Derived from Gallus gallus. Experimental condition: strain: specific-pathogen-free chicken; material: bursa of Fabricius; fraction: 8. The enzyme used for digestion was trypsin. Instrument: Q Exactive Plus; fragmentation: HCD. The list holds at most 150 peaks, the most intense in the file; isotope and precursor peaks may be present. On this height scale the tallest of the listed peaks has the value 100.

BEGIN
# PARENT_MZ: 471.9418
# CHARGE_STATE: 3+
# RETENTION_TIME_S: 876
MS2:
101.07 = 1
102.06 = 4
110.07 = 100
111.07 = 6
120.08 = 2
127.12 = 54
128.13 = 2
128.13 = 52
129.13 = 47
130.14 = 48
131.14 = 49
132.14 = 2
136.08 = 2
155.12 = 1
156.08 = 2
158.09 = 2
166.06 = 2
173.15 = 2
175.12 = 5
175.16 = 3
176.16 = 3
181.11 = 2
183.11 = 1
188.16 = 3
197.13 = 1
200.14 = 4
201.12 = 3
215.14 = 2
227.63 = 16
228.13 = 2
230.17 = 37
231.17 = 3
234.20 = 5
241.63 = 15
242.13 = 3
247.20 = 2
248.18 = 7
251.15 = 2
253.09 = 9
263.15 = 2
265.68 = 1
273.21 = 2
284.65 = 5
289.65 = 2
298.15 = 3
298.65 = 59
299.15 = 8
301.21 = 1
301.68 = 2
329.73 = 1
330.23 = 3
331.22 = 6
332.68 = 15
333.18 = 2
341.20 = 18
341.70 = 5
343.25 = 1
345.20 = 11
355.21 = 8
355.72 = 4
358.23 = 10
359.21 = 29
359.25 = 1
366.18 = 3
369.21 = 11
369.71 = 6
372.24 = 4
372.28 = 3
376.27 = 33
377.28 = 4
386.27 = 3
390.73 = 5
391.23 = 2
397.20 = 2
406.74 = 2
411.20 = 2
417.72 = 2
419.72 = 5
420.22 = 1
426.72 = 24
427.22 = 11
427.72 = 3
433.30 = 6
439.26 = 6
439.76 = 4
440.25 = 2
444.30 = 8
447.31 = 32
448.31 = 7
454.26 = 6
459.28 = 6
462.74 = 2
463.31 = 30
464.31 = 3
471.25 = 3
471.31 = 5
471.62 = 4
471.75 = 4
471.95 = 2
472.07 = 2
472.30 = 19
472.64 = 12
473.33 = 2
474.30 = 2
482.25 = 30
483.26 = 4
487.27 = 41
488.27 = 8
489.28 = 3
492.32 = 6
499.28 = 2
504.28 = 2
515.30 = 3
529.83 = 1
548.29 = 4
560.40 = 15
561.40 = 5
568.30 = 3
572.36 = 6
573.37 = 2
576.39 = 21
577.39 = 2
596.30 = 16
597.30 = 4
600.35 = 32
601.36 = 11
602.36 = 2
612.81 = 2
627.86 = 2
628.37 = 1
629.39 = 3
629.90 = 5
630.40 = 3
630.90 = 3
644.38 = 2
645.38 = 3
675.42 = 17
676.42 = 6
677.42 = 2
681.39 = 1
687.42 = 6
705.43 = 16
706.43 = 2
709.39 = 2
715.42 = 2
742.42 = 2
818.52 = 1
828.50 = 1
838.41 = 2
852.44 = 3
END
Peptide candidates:
1) (tmt)-DHNIELSK(tmt) [0.99]
Error: +0.5 ppm | Matched intensity: 54% | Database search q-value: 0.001 | Protein: Bifunctional heparan sulfate N-deacetylase/N-sulfotransferase 1 (NDST1, A0A8V0YS46) | Residues: 849-856 | Organism: Gallus gallus | Measured neutral mass: 1412.804 Da | Residues the ladder does not order: none
Assignments: imm(E) 102.06; imm(H) 110.07; imm(H) iso1 111.07; tag reporter 127.12; tag reporter 128.13; tag reporter 128.13; tag reporter 129.13; tag reporter 130.14; tag reporter 131.14; tag reporter iso1 132.14; int(LS-H2O) 183.11; int(NI-CO) 200.14; int(LS) 201.12; int(NI) 228.13; tag ion 230.17; tag ion iso1 231.17; b2++ 241.63; b2++ iso1 242.13; b3-H2O++ 289.65; b3++ 298.65; b3++ iso1 299.15; b1 345.20; y1-NH3 359.25; y1 376.27; y1 iso1 377.28; b5-NH3++ 411.20; b5++ 419.72; b5++ iso1 420.22; a2 454.26; y2 463.31; y2 iso1 464.31; b2 482.25; b2 iso1 483.26; a3 568.30; y3 576.39; y3 iso1 577.39; b3 596.30; b3 iso1 597.30; a4 681.39; y4-H2O 687.42; y4 705.43; y4 iso1 706.43; b4 709.39; y5 818.52
Further peaks fit a co-eluting peptide: (tmt)-QELHDIAK(tmt), charge 3, m/z 471.28; its peaks: y2 447.31; b2 487.27; y3 560.40; b3 600.35; y4 675.42; b5 852.44